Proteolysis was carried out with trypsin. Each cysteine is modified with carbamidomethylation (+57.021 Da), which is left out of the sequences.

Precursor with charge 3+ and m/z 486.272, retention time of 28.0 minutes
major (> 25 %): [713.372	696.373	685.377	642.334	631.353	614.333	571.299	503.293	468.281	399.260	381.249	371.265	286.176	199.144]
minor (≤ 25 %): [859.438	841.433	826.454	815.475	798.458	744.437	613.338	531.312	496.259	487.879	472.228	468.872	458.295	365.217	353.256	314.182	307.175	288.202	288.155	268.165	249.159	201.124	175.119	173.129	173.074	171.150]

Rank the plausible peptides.
RWEVAALQSQLR, 99%

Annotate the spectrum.
mz,ion
175.12,y1
288.20,y2
307.18,y5-H2O++
472.23,b3
503.29,y4
571.30,b4
613.34,y5-H2O
631.35,y5
642.33,b5
685.38,a6
713.37,b6
744.44,y6
798.46,a7
815.48,y7
826.45,b7

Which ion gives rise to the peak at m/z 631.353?
m/z 631.353, ion y5, the last 5 residues (QSQLR), charge 1+.

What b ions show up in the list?
b3, b4, b5, b6 and b7.

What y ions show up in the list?
y1, y2, y4, y5, y6 and y7.